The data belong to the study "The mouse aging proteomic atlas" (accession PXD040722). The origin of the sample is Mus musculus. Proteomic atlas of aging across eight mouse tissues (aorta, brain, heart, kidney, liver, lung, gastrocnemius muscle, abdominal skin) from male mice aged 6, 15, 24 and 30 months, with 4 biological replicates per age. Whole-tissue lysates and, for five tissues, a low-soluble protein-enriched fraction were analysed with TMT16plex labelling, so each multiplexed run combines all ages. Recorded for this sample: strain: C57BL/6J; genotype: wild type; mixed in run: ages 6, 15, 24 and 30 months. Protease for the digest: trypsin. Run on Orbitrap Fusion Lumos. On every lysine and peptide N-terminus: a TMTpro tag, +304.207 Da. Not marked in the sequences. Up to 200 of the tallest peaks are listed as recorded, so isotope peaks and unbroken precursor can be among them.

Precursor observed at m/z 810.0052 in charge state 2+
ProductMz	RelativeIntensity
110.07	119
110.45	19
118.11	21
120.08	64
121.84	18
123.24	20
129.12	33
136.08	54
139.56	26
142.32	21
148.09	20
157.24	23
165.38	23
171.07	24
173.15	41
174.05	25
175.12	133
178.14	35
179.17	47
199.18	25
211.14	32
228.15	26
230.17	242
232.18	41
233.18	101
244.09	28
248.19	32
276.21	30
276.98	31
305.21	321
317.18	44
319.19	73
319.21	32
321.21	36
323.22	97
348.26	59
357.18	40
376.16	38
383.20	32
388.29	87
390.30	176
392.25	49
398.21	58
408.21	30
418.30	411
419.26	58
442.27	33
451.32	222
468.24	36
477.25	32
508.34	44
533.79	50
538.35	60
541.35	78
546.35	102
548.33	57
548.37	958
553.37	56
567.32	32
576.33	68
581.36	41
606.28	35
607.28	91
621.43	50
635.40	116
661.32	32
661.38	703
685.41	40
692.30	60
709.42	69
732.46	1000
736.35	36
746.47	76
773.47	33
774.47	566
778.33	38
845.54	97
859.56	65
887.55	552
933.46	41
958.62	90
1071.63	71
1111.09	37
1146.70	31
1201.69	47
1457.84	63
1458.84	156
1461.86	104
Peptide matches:
#1 LQDLLPSPK (99%)
Modifications: only the fixed ones
Calculated monoisotopic mass: 1617.9951 Da
Precursor error: +0.5 ppm
Cleavages seen: 8 of 8
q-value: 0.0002
Species: Mus musculus
Order not fixed by the main ion series: none
Ion assignments:
211.14	internal-LP
244.09	internal-QD
305.21	cleaved tag
357.18	internal-QDL
390.30	a(1)+
418.30	b(1)+
451.32	y(1)+
546.35	b(2)+
548.37	y(2)+
635.40	y(3)+
661.38	b(3)+
732.46	y(4)+
746.47	a(4)+
774.47	b(4)+
845.54	y(5)+
887.55	b(5)+
958.62	y(6)+
1071.63	b(7)+